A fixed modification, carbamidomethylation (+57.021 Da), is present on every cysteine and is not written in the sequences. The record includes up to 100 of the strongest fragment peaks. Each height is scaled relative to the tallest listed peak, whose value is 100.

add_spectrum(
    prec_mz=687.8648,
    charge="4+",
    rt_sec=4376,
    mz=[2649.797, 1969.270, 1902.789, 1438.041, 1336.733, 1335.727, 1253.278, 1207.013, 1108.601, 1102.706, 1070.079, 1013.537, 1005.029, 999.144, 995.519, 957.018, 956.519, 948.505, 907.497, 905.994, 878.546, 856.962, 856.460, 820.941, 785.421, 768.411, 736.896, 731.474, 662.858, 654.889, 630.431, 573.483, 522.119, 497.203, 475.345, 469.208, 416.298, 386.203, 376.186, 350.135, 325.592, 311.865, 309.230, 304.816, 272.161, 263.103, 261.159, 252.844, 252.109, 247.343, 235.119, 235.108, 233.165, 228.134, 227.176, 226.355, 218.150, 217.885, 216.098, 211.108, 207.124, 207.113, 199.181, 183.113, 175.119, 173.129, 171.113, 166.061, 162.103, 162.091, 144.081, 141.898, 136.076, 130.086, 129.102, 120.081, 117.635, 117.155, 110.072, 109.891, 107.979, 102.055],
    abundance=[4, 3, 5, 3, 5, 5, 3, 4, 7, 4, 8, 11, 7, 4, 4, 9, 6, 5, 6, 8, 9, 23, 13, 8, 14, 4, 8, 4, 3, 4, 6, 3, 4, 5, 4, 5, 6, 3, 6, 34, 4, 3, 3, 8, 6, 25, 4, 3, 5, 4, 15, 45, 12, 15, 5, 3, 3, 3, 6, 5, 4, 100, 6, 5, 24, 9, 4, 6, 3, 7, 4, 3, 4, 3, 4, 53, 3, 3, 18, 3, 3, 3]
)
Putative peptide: SFDFILNTVAAPHNLDDFTTLLKR [very high]
Mods: none; Chemical formula: C126H194N32O37; Monoisotopic mass: 2747.4283 Da; Error: +0.7 ppm; Cleavages seen: 17 of 23; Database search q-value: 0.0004; Residues whose order the peaks leave open: S1-F2, N14-L15, T20-L21, L22-K23
Assignments:
207.113 a2+
120.081 Imm-F
235.108 b2+
350.135 b3+
263.103 FD internal
175.119 y1+
856.962 y15++ M+1
110.072 Imm-H
235.119 PH internal
228.134 LN internal
785.421 y13++
856.460 y15++
233.165 FI-CO internal
1013.537 y18++
878.546 y7+
957.018 y17++ M+1
905.994 y16++
736.896 y12++
1070.079 y19++
1108.601 y9+
1005.029 y18-NH3++
272.161 TVA internal
216.098 NT internal
199.181 IL-CO internal
376.186 DFI internal
630.431 y5+
416.298 y3+
956.519 y17++
497.203 b4+
1336.733 y11+ M+1
469.208 a4+
252.109 HN internal
227.176 IL internal
1335.727 y11+
731.474 y6+
207.124 PH-CO internal
171.113 VA internal
261.159 FI internal
386.203 NTVA internal

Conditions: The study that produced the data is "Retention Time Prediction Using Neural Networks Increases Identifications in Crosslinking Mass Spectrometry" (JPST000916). The analysed material came from Escherichia coli. The study develops a neural network (xiRT) to predict chromatographic retention times of crosslinked peptides and uses them to rescore crosslink identifications. Data come from a DSS-crosslinked E. coli lysate separated by SEC, SCX, hSAX and reversed-phase chromatography, and from a crosslinked Fanconi anaemia monoubiquitin ligase complex separated by SCX and reversed phase. Sample details: strain: K-12 BW25113; material: cell lysate (soluble high molecular weight proteome); treatment: crosslinked with disuccinimidyl suberate; extract: SEC fractions pooled, SCX and hSAX fractionation; fraction: SCX 18, hSAX 10. The digesting enzyme was trypsin. The spectra were recorded on Q Exactive.